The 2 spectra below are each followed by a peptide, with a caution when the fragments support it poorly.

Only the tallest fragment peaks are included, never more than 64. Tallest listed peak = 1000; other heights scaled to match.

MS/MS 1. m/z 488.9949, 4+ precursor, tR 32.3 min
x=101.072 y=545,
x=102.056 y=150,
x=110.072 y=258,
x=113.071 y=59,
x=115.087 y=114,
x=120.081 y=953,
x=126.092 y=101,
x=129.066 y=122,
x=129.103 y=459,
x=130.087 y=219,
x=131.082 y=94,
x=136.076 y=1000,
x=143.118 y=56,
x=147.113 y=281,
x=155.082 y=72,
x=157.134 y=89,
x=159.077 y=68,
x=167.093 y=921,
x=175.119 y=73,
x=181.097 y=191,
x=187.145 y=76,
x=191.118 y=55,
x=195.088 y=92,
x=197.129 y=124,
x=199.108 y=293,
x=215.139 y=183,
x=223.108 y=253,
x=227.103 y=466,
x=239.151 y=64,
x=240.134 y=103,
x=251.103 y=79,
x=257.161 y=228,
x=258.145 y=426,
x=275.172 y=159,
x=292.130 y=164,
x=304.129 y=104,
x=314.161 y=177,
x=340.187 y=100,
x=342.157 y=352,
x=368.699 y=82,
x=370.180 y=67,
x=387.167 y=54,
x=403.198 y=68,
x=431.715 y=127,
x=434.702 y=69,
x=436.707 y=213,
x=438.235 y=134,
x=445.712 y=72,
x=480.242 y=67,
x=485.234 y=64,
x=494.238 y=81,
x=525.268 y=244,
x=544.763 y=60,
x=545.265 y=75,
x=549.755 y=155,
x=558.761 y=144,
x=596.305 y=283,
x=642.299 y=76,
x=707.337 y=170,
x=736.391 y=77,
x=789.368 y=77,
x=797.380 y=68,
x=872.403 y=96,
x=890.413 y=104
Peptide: H(+57.02)FGKDFTPELQASYQK, probability 45%; (+57.02)-HFGKDFTPELQASYQK, probability 45%
Too few site-determining ions to place the modification firmly.
Neutral mass: 1951.950 Da
Assigned peaks (first sequence): {"y1": 147.113, "y2": 275.172, "y3": 438.235, "y4": 525.268, "y5": 596.305, "b2": 342.157, "b5": 642.299, "b6": 789.368, "b7": 890.413, "b7^2": 445.712, "b8^2": 494.238, "b9^2": 558.761, "y1-H2O": 129.103, "y1-NH3": 130.087, "y2-H2O": 257.161, "y2-NH3": 258.145, "y6-NH3": 707.337, "b7-H2O": 872.403, "b7-H2O^2": 436.707, "b8-H2O^2": 485.234, "b9-H2O^2": 549.755, "a1": 167.093, "a2": 314.161, "internal AS-CO": 131.082, "internal AS": 159.077, "internal TP-H2O": 181.097, "internal TP": 199.108, "internal SY-CO": 223.108, "internal PE": 227.103, "internal SY": 251.103, "internal YQ": 292.130, "internal PEL": 340.187, "imm. Q": 101.072, "imm. E": 102.056, "imm. H": 110.072, "imm. F": 120.081, "imm. Y": 136.076}

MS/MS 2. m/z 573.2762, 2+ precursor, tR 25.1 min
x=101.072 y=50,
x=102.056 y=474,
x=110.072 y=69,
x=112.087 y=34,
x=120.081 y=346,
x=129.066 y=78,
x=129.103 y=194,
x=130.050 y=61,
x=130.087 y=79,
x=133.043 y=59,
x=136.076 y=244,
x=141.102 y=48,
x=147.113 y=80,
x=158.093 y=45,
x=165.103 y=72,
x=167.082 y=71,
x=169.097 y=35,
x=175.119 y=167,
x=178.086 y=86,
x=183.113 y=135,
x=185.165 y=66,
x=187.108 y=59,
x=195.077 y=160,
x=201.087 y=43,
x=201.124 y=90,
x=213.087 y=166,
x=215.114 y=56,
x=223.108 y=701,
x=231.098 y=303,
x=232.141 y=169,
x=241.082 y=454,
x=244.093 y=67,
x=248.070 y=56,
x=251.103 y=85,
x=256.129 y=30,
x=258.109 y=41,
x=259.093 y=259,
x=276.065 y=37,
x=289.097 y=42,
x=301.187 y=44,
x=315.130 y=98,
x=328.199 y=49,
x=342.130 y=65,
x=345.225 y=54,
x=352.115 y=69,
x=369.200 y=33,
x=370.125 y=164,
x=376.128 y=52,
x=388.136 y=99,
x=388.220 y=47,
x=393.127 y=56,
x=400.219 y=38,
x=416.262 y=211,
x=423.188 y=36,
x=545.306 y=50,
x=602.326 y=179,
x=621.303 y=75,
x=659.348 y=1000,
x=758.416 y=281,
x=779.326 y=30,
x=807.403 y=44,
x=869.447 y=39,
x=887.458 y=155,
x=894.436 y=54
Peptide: EEEVGGEALGR, probability 99%
Molecular formula: C46H76N14O20
Theoretical neutral mass: 1144.5360 Da
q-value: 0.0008
Neutral mass: 1144.538 Da
Order not shown by the fragments: none
Assigned peaks: {"y1": 175.119, "y2": 232.141, "y3": 345.225, "y4": 416.262, "y5": 545.306, "y6": 602.326, "y7": 659.348, "y8": 758.416, "y9": 887.458, "b2": 259.093, "b3": 388.136, "y1-NH3": 158.093, "y2-NH3": 215.114, "y3-NH3": 328.199, "y9-H2O": 869.447, "b2-H2O": 241.082, "b3-H2O": 370.125, "a1": 102.056, "a2": 231.098, "internal EA": 201.087, "internal GGE": 244.093, "internal GEA": 258.109, "internal GGEA": 315.130, "imm. R-NH3": 112.087}

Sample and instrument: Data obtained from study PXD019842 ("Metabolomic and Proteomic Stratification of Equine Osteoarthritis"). The biological source of the sample is Equus caballus. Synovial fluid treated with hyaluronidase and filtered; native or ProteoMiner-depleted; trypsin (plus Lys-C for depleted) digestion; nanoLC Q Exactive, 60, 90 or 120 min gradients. Recorded for this sample: material: synovial fluid; extract: native (no depletion). The enzyme used for digestion was trypsin. Spectrometer: Q Exactive.